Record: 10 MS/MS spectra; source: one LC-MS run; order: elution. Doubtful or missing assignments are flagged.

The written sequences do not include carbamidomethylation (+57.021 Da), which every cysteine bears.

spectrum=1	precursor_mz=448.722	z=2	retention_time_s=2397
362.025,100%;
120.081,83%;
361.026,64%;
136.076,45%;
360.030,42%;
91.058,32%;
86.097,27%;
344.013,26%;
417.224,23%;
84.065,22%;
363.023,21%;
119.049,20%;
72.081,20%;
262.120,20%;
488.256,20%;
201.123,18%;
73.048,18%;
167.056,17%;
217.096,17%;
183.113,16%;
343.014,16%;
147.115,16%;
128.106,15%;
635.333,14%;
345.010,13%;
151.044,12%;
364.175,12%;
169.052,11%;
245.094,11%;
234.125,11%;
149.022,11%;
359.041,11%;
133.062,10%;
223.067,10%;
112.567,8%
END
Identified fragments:
ion	m/z
immonium F	120.08
y_4	417.22
b_2	262.12
y_5	488.26
y_6	635.33
b_2-NH3	245.09
a_2	234.13
Rank 1: FNFAANGR (90%)
Cleavages seen: 3 of 7 | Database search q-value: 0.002 | Measured neutral mass: 895.429 Da | Order taken from the database: F1-N2, A5-R8

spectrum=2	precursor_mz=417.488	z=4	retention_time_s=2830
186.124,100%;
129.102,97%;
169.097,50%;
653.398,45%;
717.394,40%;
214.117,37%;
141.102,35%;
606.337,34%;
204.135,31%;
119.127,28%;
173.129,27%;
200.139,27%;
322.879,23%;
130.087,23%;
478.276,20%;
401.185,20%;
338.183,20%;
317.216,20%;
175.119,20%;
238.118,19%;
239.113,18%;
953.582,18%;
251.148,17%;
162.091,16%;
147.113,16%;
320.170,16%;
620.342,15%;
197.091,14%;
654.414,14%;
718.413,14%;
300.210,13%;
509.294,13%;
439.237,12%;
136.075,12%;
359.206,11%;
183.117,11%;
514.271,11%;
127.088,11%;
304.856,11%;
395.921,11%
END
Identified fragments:
ion	m/z
a_2	186.12
y_1-H2O	129.10
y_7-CH4SO	653.40
y_7	717.39
b_2	214.12
y_2	204.14
y_1-NH3	130.09
PGM(ox)V internal	401.19
SLH internal	338.18
y_3	317.22
y_10-CH4SO	953.58
y_1	147.11
SLH-H2O internal	320.17
y_6	620.34
b_2-NH3	197.09
y_14-H2O^2	718.41
y_10^2	509.29
y_7^2	359.21
PGM(ox)VI internal	514.27
Rank 1: VNVSLHTAKPGM(ox)VIGK (90%)
Cleavages seen: 7 of 15 | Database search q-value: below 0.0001 | Measured neutral mass: 1665.923 Da | Order taken from the database: V1-N2, V3-H6, T7-K9, G11-V13

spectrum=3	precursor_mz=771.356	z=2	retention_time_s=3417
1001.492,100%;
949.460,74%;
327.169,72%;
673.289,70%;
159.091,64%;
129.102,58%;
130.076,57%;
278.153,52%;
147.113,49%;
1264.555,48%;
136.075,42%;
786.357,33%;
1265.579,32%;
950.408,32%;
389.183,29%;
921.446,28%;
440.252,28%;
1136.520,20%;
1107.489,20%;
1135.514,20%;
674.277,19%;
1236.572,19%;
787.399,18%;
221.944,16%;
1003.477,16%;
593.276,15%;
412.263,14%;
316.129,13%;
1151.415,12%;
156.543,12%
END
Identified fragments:
ion	m/z
b_6	673.29
immonium W	159.09
y_1-H2O	129.10
y_2	278.15
y_1	147.11
b_10	1264.56
immonium Y	136.08
y_3-H2O	389.18
b_9 M+1	1136.52
b_9	1135.51
y_4	593.28
Rank 1: TREGNDLYWEMK (90%)
Cleavages seen: 5 of 11 | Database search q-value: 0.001 | Measured neutral mass: 1540.697 Da | Order taken from the database: T1-D6, L7-Y8

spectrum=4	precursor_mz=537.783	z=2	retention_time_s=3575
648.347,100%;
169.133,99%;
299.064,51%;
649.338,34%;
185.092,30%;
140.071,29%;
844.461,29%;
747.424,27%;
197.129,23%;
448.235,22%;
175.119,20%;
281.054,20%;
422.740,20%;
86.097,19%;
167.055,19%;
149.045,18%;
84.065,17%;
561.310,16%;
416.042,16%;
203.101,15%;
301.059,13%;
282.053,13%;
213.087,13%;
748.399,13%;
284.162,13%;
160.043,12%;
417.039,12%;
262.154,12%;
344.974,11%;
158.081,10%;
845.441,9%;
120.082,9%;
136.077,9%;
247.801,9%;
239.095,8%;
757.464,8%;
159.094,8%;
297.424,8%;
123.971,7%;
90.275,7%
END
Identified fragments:
ion	m/z
y_5	648.35
y_7	844.46
y_6	747.42
y_3	448.24
y_1	175.12
y_7^2	422.74
immonium L/I	86.10
y_4	561.31
a_2	203.10
b_2-H2O	213.09
PVS internal	284.16
y_2	262.15
immonium W	159.09
Rank 1: ETPVSLWSR (99%)
Cleavages seen: 7 of 8 | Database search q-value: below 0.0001 | Measured neutral mass: 1073.551 Da | Order taken from the database: E1-T2

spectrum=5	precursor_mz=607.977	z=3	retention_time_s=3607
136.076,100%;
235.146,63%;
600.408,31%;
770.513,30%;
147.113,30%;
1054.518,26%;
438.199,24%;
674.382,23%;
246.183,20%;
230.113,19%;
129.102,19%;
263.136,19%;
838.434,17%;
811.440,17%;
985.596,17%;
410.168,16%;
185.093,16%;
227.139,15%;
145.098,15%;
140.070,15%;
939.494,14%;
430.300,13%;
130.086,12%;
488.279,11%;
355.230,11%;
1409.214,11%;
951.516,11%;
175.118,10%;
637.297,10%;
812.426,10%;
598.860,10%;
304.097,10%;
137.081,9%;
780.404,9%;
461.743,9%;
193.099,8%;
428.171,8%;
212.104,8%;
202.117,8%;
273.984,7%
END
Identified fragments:
ion	m/z
immonium Y	136.08
a_2	235.15
y_9	1054.52
y_6	674.38
b_2	263.14
y_7	811.44
y_8	939.49
y_4	488.28
y_1	175.12
b_6-H2O	637.30
immonium Y M+1	137.08
y_14^2	780.40
y_8-NH3^2	461.74
Rank 1: YVTAGYLDQHSVLAER (90%)
Cleavages seen: 7 of 15 | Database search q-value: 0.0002 | Measured neutral mass: 1820.909 Da | Order taken from the database: Y1-V2, T3-L7, S11-V12, L13-E15
Another precursor seems to contribute: QTGGTGLGLAIVK, charge 2, m/z 607.86; its peaks: y_1 147.11, b_2 230.11, y_4 430.30, y_6 600.41, y_8 770.51, y_11 985.60

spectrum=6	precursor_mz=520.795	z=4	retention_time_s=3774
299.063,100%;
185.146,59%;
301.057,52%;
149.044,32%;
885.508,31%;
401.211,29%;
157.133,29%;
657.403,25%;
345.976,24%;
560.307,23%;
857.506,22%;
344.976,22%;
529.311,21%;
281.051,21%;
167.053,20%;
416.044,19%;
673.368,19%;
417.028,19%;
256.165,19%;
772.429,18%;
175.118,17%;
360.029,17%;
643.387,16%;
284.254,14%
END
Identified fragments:
ion	m/z
y_7	885.51
y_3	401.21
y_5	657.40
y_4	529.31
y_6	772.43
y_1	175.12
Rank 1: IVLDHAFGQTILDKKPER (90%)
Cleavages seen: 6 of 17 | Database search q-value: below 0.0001 | Measured neutral mass: 2079.151 Da | Order taken from the database: I1-I11, P16-E17

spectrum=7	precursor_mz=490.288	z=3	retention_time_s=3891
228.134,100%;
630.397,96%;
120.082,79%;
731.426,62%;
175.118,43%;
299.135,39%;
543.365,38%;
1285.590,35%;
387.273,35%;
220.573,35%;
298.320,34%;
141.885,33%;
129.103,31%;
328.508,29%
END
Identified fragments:
ion	m/z
b_2	228.13
y_6	630.40
y_1	175.12
PSN internal	299.14
y_5	543.37
y_3	387.27
Rank 1: LNIPSNVTSGVIVR (90%)
Cleavages seen: 5 of 13 | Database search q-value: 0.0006 | Measured neutral mass: 1467.842 Da | Order taken from the database: L1-N2, I3-T8, G10-V11, I12-V13

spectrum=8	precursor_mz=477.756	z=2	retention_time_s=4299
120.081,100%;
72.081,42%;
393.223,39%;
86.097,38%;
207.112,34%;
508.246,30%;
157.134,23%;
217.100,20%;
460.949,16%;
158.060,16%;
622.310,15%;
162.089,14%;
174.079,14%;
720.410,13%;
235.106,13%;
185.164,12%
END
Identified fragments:
ion	m/z
immonium F	120.08
immonium V	72.08
y_3	393.22
immonium L/I	86.10
a_2	207.11
y_4	508.25
b_2-H2O	217.10
y_6	720.41
b_2	235.11
Rank 1: FSVIDAFR (90%)
Cleavages seen: 3 of 7 | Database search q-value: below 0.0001 | Measured neutral mass: 953.497 Da | Order taken from the database: F1-S2, V3-I4, A6-R8

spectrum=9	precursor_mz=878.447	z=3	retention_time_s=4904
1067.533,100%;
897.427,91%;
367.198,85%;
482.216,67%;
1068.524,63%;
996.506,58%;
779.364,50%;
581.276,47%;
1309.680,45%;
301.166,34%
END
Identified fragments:
ion	m/z
y_10	1067.53
y_8	897.43
y_3	367.20
y_4	482.22
y_9	996.51
b_6	779.36
Rank 1: VSDKWYYVNGLGALAVNTTVDGYK (90%)
Cleavages seen: 6 of 23 | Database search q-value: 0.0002 | Measured neutral mass: 2632.319 Da | Order taken from the database: V1-Y6, Y7-L14, N17-V20, G22-K24

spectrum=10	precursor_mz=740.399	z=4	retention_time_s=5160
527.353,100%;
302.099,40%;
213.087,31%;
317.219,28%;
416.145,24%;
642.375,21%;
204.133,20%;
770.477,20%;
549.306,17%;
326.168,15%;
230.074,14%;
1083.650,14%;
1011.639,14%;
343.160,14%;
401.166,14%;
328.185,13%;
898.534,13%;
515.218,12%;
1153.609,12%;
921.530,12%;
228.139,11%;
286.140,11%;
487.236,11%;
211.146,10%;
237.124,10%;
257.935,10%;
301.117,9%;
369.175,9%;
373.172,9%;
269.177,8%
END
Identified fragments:
ion	m/z
y_5	527.35
DAD internal	302.10
DP internal	213.09
y_3	317.22
y_6	642.38
y_2	204.13
y_7	770.48
DPL internal	326.17
y_9	1011.64
b_3	343.16
DADV internal	401.17
DVI internal	328.19
y_8	898.53
b_2	228.14
ADV internal	286.14
PL internal	211.15
Rank 1: INDADVIITYGDDKTLEALQKDPLLGK (45%) / INDADVIITYGDDKTIEALQKDPLLGK (45%)
Measured neutral mass: 2957.567 Da

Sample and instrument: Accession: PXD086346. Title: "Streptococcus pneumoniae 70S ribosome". Organism: Streptococcus pneumoniae TIGR4. Conditions of this sample: strain: TIGR4; material: purified 70S ribosome; genotype: wild type; extract: in-gel trypsin digest, three gel slices. Proteolysis: trypsin. Mass spectrometer used: Q Exactive HF.